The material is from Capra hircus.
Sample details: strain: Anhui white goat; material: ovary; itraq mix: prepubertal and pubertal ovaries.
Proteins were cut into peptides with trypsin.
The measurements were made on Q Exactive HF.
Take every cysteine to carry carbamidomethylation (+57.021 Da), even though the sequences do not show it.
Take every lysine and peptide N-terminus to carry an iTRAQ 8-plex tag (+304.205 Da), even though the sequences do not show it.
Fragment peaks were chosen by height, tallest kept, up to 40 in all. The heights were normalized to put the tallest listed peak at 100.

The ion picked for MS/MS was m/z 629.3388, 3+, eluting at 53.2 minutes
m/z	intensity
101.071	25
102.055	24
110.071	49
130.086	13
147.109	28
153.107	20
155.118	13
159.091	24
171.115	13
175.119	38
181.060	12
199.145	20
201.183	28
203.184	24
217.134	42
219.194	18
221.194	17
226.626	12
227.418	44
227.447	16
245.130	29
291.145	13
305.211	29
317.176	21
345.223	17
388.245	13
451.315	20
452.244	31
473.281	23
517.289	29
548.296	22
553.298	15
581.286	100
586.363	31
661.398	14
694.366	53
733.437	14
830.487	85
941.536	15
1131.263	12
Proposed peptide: M[Oxidation]ELFSQPFIQAVR
Confidence: 99%
Alternative assignments: none close
Molecular formula: C79[13C]7H136N21[15N]O23S
Theoretical neutral mass: 1885.0075 Da
Mass error: -6.8 ppm
Explained intensity: 48%
Neutral mass: 1884.995 Da
Order not shown by the fragments: F4-Q6, A11-V12
Annotation: 101.071 -> imm. Q, 102.055 -> imm. E, 175.119 -> y1, 305.211 -> tag ion, 345.223 -> y3, 452.244 -> b1, 473.281 -> y4, 517.289 -> b2-CH4SO, 553.298 -> a2, 581.286 -> b2, 586.363 -> y5, 694.366 -> b3, 733.437 -> y6, 830.487 -> y7